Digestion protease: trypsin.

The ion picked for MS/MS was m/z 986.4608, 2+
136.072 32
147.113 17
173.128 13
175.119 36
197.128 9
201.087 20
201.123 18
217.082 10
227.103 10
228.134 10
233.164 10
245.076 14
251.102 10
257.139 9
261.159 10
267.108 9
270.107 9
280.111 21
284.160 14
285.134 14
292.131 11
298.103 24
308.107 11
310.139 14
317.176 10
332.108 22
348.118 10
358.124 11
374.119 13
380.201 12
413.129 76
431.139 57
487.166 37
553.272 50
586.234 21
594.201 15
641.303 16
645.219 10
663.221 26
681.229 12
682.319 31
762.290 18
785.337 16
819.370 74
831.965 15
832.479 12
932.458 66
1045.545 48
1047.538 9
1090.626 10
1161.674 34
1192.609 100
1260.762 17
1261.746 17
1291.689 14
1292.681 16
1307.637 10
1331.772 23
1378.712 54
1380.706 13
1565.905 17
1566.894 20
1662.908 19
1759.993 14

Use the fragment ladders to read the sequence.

Taking the precursor at m/z 986.4608 with its charge of 2+, we get a neutral mass of 1970.907 Da.

y ions: C-terminus first, starting mass water plus a proton (19.018):
y1 175.119: +156.101 = R
y 553.272: +378.153 = an open gap
y 682.319: +129.047 = E
y 819.370: +137.051 = H
y 932.458: +113.088 = L/I
y 1045.545: +113.087 = L/I
y 1192.609: +147.064 = F
y 1291.689: +99.080 = V
y 1378.712: +87.023 = S
Subtract the last y ion from the whole peptide (MH+): 593.20 = an open gap

b ions in order from the N-terminus, measured from a proton (1.007):
b2 201.087: +200.080 = a gap (could be A + E, in either order)
b4 431.139: +230.052 = tentatively D + D
b5 594.201: +163.062 = Y
b6 681.229: +87.028 = S

Reading, N- to C-terminus: [gap 200.080][gap 230.052]YSVFLLHE[gap 378.153]R (unresolved stretches are given as masses). Read L as L or I.

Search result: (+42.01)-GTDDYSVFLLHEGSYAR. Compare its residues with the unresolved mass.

200.080 = (+42.01)-GT (calculated 200.080)
230.052 = DD (calculated 230.054)
378.153 = GSYA (calculated 378.154)
The peptide's calculated mass is 1970.901 Da.

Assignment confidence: confident, 99%
Assignments: 175.119 -> y1; 553.272 -> y5; 682.319 -> y6; 819.370 -> y7; 932.458 -> y8; 1045.545 -> y9; 1192.609 -> y10; 1291.689 -> y11; 1378.712 -> y12; 201.087 -> b2; 431.139 -> b4; 594.201 -> b5; 681.229 -> b6; 298.103 -> b3-18; 413.129 -> b4-18; 663.221 -> b6-18; 762.290 -> b7-18; 217.082 -> int TD; 233.164 -> int FL-28; 251.102 -> int YS; 261.159 -> int FL; 267.108 -> int HE; 332.108 -> int TDD